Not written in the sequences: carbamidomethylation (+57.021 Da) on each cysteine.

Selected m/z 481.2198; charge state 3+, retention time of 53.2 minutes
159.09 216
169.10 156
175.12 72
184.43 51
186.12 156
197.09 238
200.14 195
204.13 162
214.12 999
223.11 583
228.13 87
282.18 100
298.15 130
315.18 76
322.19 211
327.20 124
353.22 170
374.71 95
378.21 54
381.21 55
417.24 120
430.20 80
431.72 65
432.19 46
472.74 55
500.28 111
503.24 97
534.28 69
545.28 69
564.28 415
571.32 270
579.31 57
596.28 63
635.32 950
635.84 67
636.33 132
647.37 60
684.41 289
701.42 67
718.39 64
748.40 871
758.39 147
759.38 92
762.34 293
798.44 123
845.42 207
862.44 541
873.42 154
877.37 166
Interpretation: SYWKDPNNDFR - 0.99
Modified residues: none; Chemical formula: C65H88N18O20; Calculated monoisotopic mass: 1440.6422 Da; Cleavages seen: 6 of 10; Precursor neutral mass: 1440.638 Da
Fragment ions: imm(W) (159.09) | y1 (175.12) | a2 (223.11) | y2 (322.19) | y8²⁺ (503.24) | y9²⁺ (596.28) | y6 (762.34) | y7 (877.37)
Likely also present: VNLAM(ox)NVGK/2 at m/z 481.26, with y2 (204.13) | b2 (214.12) | b3 (327.20) | y4 (417.24) | y5 (564.28) | y6 (635.32) | y7 (748.40) | b7 (758.39) | y8 (862.44)

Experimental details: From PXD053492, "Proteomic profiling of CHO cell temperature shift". Organism(s): Cricetulus griseus. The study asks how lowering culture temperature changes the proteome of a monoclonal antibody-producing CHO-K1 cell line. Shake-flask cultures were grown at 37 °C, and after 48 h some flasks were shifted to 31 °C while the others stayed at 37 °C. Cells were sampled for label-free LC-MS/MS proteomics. The sample: strain: CHO-K1 (monoclonal antibody producing); material: cells; medium: SFM-II; treatment: temperature shift to 31 °C. The protein sample was treated with trypsin for digestion. Fragmentation by HCD; spectra measured on Orbitrap Eclipse.